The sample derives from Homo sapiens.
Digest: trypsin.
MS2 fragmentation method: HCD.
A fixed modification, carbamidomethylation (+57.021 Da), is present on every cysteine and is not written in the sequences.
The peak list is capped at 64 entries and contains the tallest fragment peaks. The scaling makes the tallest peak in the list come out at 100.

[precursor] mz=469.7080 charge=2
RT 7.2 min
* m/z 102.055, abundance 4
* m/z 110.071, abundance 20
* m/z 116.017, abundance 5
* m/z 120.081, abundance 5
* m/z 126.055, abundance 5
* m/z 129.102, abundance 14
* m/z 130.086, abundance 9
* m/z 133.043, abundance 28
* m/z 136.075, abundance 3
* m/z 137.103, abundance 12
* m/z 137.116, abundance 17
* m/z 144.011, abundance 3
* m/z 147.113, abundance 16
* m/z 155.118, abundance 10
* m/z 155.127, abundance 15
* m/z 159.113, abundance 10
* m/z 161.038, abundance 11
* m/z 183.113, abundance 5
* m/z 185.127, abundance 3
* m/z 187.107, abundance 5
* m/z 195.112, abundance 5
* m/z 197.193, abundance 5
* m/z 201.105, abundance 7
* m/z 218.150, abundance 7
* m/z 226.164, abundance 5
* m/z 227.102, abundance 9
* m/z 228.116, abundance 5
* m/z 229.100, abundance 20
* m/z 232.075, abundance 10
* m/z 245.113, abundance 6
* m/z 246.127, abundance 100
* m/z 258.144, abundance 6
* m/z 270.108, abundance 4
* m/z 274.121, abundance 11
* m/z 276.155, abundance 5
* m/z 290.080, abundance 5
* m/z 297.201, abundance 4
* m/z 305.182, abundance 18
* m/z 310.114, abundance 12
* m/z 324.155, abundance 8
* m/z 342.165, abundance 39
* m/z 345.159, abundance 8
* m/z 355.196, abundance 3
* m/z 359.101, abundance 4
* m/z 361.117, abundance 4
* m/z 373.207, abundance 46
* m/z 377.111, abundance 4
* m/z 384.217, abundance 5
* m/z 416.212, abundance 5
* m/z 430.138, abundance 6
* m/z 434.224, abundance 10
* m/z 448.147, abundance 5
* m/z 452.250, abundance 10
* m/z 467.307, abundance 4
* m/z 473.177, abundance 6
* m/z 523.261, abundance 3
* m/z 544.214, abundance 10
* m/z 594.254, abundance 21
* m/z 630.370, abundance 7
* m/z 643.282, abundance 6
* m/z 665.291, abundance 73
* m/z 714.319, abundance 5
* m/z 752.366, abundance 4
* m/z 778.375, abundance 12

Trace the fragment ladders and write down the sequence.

The precursor, m/z 469.7080 with charge state 2+, has neutral mass 937.401 Da.

y fragments, read from the C-terminus, starting with one water and one proton (19.018):
y1 147.113: +128.095 = K
y2 218.150: +71.037 = A
y3 305.182: +87.032 = S
y4 434.224: +129.042 = E
y5 594.254: +160.030 = C(+57.02)
y6 665.291: +71.037 = A
y7 778.375: +113.084 = L/I
Step from the last y ion to MH+: 160.03 = C(+57.02)

Reading the b ions from the N-terminus, with a proton (1.007) as the start:
b2 274.121: +273.114 = maybe C(+57.02) + L/I, or S + W; order not shown
b3 345.159: +71.038 = A

The matched sequence, CLACESAK, has a theoretical mass of 937.400 Da. The steps do not tell L from I, so the letters chosen there are not shown by the ladders.

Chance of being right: 99%
Identified fragments: 246.127 -> a2 | 665.291 -> y6 | 133.043 -> a1 | 594.254 -> y5 | 305.182 -> y3 | 147.113 -> y1 | 129.102 -> y1-H2O | 778.375 -> y7 | 274.121 -> b2 | 232.075 -> AC internal | 434.224 -> y4 | 130.086 -> y1-NH3 | 345.159 -> b3 | 218.150 -> y2 | 290.080 -> CE internal | 416.212 -> y4-H2O | 448.147 -> ACES internal | 361.117 -> ACE internal | 359.101 -> CES-H2O internal | 377.111 -> CES internal | 102.055 -> imm. E | 185.127 -> LA internal